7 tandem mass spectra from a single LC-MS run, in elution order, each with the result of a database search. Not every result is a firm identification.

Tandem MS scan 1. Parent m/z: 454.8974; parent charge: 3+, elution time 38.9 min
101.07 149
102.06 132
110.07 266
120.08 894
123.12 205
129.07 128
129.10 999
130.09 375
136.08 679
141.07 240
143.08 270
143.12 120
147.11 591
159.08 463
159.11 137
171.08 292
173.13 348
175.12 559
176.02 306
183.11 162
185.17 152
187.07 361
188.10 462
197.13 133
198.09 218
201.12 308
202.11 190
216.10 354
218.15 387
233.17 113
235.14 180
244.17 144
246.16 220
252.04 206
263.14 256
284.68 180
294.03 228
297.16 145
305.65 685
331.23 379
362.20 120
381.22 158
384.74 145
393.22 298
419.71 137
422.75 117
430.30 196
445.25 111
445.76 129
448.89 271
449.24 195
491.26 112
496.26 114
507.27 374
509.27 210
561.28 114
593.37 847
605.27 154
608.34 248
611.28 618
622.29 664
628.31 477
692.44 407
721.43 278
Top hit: QLRDDIN(deam)NFAR
Confidence: secure, 98%
Elemental formula: C57H91N19O20
Monoisotopic mass: 1361.6688 Da
Mass error: +1.2 ppm
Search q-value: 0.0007
Peak labels: a1 (101.07) | F immonium (120.08) | y1 (175.12) | y2 (246.16) | b5-18^2 (305.65) | y3 (393.22) | b7-18^2 (419.71) | precursor-18^3 (448.89) | y4 (507.27) | y5-17 (605.27) | b5-17 (611.28) | y5 (622.29) | b5 (628.31)

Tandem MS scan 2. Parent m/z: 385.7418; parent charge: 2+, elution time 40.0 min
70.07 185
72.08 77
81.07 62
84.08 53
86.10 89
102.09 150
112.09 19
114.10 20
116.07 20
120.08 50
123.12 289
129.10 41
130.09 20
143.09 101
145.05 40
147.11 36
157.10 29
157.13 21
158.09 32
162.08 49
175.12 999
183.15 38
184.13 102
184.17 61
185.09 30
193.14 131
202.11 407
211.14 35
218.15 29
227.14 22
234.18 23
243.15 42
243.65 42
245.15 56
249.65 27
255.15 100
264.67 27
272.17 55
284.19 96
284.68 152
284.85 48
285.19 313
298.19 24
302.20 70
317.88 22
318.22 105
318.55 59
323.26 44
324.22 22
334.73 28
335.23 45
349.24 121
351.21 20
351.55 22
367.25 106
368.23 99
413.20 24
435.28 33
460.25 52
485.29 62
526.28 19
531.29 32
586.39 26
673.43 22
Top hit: PSLAALAK
Confidence: outside chance, 35%
Not ruled out: other [favoured, 65%]
Peak labels: P immonium (70.07) | K-17 immonium (84.08) | L/I immonium (86.10) | y1-18 (129.10) | y1-17 (130.09) | y1 (147.11) | a2 (157.10) | b2 (185.09) | y2 (218.15) | y6-17^2 (285.19) | b4-18 (351.21) | y6 (586.39) | y7 (673.43)

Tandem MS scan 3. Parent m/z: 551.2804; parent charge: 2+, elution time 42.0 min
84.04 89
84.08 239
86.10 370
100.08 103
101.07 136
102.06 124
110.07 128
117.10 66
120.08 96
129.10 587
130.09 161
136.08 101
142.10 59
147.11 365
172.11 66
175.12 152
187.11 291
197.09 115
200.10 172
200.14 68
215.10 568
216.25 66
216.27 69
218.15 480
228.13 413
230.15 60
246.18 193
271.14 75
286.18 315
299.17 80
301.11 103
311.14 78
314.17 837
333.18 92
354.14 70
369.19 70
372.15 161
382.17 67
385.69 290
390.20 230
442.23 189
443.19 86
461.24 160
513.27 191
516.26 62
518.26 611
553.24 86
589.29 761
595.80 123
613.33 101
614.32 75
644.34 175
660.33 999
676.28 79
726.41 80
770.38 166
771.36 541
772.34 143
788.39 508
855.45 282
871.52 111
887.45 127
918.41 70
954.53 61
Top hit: (fo)-SVVQAAGAGDAK
Confidence: probable, 90%
Elemental formula: C45H76N14O18
Monoisotopic mass: 1100.5462 Da
Mass error: +0.0 ppm
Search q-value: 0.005
Peak labels: Q-17 immonium (84.04) | K-17 immonium (84.08) | Q immonium (101.07) | y1-18 (129.10) | y1-17 (130.09) | y1 (147.11) | int. QA-28 (172.11) | a2 (187.11) | b2-18 (197.09) | int. QA (200.10) | y2-18 (200.14) | b2 (215.10) | y2 (218.15) | int. VQ (228.13) | int. QAA (271.14) | a3 (286.18) | int. VQA (299.17) | int. GAGD (301.11) | b3 (314.17) | y3 (333.18) | y9-18^2 (385.69) | y4 (390.20) | b4 (442.23) | y5 (461.24) | b5 (513.27) | y6 (518.26) | y7 (589.29) | y8 (660.33) | y9-18 (770.38) | y9-17 (771.36) | y9 (788.39) | y10 (887.45)

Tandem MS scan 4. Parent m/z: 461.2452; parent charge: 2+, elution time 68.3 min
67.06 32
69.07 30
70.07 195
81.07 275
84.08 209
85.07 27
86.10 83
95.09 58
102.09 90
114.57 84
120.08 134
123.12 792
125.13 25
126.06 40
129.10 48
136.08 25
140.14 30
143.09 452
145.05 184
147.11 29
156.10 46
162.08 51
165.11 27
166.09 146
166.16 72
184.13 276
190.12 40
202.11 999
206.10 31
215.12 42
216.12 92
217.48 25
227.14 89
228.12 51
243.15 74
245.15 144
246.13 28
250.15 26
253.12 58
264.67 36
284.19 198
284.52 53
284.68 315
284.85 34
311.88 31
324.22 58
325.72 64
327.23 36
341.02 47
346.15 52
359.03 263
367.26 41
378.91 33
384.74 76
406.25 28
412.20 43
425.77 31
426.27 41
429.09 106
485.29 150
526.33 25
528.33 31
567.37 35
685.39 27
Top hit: unassigned

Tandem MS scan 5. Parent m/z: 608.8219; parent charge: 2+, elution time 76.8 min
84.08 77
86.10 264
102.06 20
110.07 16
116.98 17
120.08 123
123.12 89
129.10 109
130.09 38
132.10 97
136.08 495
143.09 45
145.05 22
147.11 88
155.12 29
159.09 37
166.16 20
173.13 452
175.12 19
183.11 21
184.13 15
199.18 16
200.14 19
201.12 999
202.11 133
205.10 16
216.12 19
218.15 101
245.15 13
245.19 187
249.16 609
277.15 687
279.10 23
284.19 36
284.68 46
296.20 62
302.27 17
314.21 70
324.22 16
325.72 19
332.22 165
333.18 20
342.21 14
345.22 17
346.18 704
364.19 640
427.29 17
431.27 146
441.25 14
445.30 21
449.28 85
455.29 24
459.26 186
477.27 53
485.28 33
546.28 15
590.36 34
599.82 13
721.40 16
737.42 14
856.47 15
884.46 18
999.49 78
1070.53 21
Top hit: no peptide assigned

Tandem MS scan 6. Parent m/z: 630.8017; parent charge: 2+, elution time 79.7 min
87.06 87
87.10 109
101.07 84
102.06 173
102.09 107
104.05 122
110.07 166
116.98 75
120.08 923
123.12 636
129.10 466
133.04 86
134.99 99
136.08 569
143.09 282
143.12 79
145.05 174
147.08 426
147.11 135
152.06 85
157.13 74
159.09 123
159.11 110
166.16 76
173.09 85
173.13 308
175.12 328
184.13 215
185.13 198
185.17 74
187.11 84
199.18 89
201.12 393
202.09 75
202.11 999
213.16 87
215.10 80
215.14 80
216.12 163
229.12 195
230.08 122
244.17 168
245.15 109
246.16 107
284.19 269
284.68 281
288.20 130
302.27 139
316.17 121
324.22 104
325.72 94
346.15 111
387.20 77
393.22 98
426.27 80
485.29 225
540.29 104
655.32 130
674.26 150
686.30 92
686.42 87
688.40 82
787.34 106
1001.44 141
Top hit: SLDENDLVDIAG
Confidence: favoured, 80%
Not ruled out: other [outside chance, 20%]
Peak labels: N immonium (87.06) | E immonium (102.06) | y2 (147.08) | a2 (173.13) | b2 (201.12) | b6 (674.26) | b7 (787.34) | b9 (1001.44)

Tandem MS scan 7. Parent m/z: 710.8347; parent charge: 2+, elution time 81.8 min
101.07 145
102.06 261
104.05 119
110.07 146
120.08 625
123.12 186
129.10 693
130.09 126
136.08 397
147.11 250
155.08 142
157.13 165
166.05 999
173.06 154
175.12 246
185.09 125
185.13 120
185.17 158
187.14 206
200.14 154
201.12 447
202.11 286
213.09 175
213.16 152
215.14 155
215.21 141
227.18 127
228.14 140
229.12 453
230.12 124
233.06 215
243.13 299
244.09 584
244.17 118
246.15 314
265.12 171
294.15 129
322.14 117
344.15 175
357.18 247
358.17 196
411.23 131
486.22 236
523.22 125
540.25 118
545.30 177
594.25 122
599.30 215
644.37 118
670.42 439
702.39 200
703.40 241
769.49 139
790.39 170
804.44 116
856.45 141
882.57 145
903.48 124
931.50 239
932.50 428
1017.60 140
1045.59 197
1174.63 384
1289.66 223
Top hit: DGALELVEAGGSGVM(ox)
Confidence: secure, 99%
Elemental formula: C58H97N15O24S
Monoisotopic mass: 1419.6552 Da
Mass error: -0.2 ppm
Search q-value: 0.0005
Specificity: one end was not made by the enzyme
Peak labels: E immonium (102.06) | M immonium (104.05) | y1 (166.05) | b2 (173.06) | y2-64 (201.12) | b3 (244.09) | y2 (265.12) | y3 (322.14) | b4 (357.18) | b5 (486.22) | y6 (523.22) | y7 (594.25) | b6 (599.30)

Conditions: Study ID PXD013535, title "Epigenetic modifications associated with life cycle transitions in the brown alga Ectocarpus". The biological material was derived from Ectocarpus siliculosus. Conditions of this sample: strain: Ec32; material: histones from isolated nuclei; extract: acid-extracted histones, SDS-PAGE gel band, protease digest. Cleavage enzyme: trypsin. Acquired on Q Exactive HF-X with HCD.